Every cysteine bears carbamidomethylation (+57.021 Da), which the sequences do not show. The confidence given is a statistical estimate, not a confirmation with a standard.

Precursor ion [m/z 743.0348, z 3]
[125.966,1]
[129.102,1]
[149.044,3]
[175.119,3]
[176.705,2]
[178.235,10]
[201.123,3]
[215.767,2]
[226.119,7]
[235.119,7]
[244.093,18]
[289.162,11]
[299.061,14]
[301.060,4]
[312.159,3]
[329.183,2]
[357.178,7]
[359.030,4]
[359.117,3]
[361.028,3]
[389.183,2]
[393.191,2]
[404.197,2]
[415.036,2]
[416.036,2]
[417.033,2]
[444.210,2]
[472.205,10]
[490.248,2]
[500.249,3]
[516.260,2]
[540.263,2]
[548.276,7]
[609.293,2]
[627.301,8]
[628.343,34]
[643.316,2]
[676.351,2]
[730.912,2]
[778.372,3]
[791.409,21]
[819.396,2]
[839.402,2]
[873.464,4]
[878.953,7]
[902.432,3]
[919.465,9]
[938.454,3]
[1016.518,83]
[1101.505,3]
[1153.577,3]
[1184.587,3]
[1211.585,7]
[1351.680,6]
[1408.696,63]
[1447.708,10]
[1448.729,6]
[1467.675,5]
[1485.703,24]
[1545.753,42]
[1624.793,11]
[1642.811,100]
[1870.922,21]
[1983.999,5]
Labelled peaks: 175.119: y1; 289.162: y2; 628.343: y5; 791.409: y6; 919.465: y7; 1016.518: y8; 1153.577: y9; 1351.680: y11; 1408.696: y12; 1545.753: y13; 1642.811: y14; 1870.922: y16; 1983.999: y17; 244.093: b3; 357.178: b4; 472.205: b5; 819.396: b8; 1211.585: b12; 902.432: y7-NH3; 500.249: y8-NH3(2+); 1624.793: y14-H2O; 329.183: a4; 444.210: a5; 226.119: internal PQ; 235.119: internal PH; 389.183: internal PQY; 393.191: internal HGPT; 627.301: internal PHGPTH
Best candidate: GGELDLPHGPTHPQYPIENR (confidence 99%)
PTMs: none
Calculated monoisotopic mass: 2226.0818 Da
Error: +0.4 ppm
Source protein: GTPase-activating protein and VPS9 domain-containing protein 1 (LOC113494592, A0A7E5VKT0)
Protein positions: 903-922
Organism: Trichoplusia ni
Measured neutral mass: 2226.083 Da
Order not fixed by the main ion series: G1-E3, P10-T11, P16-E18

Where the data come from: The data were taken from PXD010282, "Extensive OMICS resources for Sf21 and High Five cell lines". Organisms in this study: Spodoptera frugiperda and Trichoplusia ni. Experimental condition: strain: High Five; material: cells; extract: tryptic peptides, high pH reversed-phase prefractionated; method: MaxQuant Andromeda peak list, HCD FTMS. enzyme=trypsin. Where isotope peaks gave a fragment's charge, it was converted to its singly charged m/z.